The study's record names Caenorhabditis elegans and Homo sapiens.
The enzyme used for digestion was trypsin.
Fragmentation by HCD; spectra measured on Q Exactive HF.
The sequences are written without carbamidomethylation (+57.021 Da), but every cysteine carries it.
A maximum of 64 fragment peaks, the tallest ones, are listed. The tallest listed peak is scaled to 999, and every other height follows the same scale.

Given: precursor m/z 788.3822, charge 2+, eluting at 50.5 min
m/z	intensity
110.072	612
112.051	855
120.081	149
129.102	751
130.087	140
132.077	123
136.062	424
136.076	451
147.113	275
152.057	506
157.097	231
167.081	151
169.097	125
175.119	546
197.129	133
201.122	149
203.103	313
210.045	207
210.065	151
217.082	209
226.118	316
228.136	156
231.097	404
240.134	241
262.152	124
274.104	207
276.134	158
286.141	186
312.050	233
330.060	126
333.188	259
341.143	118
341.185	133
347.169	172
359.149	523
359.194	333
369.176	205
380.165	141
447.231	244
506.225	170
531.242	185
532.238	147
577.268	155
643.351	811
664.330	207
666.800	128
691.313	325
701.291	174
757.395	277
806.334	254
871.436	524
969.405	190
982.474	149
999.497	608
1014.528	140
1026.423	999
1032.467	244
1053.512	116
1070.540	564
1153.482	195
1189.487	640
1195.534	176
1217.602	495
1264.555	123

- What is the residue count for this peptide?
  A total of 14 residues.

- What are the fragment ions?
  120.081: F immonium, 175.119: y1+, 203.103: a2+, 231.097: b2+, 333.188: y3+, 341.143: b3-H2O+, 347.169: int QFA, 447.231: y4+, 506.225: b4+, 643.351: y6+, 664.330: y12-H2O++, 757.395: y7+, 871.436: y8+, 982.474: y9-NH3+, 999.497: y9+, 1053.512: y10-NH3+, 1070.540: y10+, 1217.602: y11+

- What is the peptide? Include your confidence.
  * TEQFAQNNPVNGTR [secure]

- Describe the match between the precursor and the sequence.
  Since the calculated m/z is 788.3791, the error works out to +3.9 ppm.

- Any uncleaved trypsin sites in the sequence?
  None.

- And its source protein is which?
  AD domain-containing protein (CELE_M142.5, A0A486WUL5, Caenorhabditis elegans), residues 86 to 99.

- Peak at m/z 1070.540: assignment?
  m/z: 1070.540 | Ion: y10+ | Description: the last 10 residues (AQNNPVNGTR), charge 1+